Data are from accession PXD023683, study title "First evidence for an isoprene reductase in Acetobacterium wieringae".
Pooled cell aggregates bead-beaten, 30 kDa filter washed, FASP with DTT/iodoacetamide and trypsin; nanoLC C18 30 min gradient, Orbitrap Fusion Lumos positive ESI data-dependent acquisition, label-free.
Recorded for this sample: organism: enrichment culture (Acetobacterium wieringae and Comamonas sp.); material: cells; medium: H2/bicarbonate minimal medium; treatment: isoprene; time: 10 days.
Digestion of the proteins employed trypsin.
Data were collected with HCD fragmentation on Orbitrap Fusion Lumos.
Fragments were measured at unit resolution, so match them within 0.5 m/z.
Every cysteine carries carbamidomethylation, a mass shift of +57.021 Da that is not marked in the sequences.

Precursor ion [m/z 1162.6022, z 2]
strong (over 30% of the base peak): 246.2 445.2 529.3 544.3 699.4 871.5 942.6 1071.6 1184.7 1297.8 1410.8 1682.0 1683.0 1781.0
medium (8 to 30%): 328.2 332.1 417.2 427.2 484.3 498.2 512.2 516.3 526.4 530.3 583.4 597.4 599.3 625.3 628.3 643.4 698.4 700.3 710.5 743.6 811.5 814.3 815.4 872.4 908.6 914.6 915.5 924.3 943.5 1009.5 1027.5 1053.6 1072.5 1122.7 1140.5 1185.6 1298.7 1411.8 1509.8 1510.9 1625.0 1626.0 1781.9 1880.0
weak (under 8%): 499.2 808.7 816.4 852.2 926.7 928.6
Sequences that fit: {"SEDLVVGDVILLEAGDAVPADAR": 0.99}
Chemical formula: C100H166N26O37
Explained intensity: 87%
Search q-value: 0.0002
Fragment matches:
246.2 → y2
332.1 → b3
417.2 → a4
427.2 → b4-H2O
445.2 → b4
512.2 → y5-NH3
516.3 → a5
526.4 → b5-H2O
529.3 → y5
530.3 → y5 iso1
544.3 → b5
625.3 → b6-H2O
628.3 → y6
643.4 → b6
699.4 → y7
814.3 → y8
815.4 → b8
816.4 → b8 iso1
871.5 → y9
872.4 → y9 iso1
914.6 → b9
915.5 → b9 iso1
942.6 → y10
943.5 → y10 iso1
1009.5 → b10-H2O
1027.5 → b10
1053.6 → y11-H2O
1071.6 → y11
1072.5 → y11 iso1
1122.7 → b11-H2O
1184.7 → y12
1185.6 → y12 iso1
1297.8 → y13
1298.7 → y13 iso1
1410.8 → y14
1411.8 → y14 iso1
1509.8 → y15
1510.9 → b15
1625.0 → y16
1682.0 → y17
1683.0 → y17 iso1
1781.0 → y18
1781.9 → y18 iso1
1880.0 → y19